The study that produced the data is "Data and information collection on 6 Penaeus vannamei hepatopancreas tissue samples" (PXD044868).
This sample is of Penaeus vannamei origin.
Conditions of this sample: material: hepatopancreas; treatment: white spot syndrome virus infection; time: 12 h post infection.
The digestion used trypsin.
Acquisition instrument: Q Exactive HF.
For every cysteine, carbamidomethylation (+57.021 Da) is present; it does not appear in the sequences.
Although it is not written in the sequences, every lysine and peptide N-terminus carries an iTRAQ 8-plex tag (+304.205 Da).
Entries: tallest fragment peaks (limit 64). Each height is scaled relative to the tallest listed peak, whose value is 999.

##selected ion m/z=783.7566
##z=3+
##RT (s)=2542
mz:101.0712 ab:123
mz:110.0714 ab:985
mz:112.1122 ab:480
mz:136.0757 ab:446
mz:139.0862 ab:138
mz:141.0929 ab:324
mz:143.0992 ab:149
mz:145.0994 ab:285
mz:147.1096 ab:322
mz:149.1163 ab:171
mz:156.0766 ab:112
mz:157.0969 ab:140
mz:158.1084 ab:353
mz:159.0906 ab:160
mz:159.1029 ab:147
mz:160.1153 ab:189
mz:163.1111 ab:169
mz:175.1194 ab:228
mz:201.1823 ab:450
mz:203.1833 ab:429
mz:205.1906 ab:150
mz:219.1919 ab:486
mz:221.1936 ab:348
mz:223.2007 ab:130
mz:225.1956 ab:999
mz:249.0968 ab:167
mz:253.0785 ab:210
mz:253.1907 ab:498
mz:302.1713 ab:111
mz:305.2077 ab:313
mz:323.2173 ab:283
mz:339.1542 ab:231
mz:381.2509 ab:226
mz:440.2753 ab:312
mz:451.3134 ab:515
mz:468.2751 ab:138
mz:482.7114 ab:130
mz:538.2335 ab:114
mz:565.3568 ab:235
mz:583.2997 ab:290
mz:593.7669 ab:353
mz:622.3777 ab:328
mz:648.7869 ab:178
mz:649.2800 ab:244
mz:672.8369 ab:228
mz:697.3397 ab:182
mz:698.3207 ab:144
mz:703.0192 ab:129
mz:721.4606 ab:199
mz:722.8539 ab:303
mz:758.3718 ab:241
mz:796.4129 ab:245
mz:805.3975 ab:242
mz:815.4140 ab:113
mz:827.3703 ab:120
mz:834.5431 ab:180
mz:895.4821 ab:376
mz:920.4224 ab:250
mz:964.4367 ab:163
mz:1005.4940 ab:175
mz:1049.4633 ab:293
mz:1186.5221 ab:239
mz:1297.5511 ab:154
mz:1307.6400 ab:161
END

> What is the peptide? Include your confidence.
YDNVVPDAEHALVGNK
Chance of being right: 99%

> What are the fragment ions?
y1 at 451.31; y2 at 565.36; y3 at 622.38; y4 at 721.46; y5 at 834.54; b1 at 468.28; b2 at 583.30; b3 at 697.34; b4 at 796.41; b5 at 895.48; b9 at 1307.64; b10^2 at 722.85; b11^2 at 758.37; a1 at 440.28; imm H at 110.07; imm Y at 136.08

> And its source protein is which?
Protein containing Polysaccharide lyase family 8, central (C7M84_023749, A0A3R7QLT7), residues 346 to 361; number of other genes with the same peptide: 1.

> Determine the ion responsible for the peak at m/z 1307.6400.
m/z 1307.6400 corresponds to b9, i.e. the first 9 residues (YDNVVPDAE), charge 1+.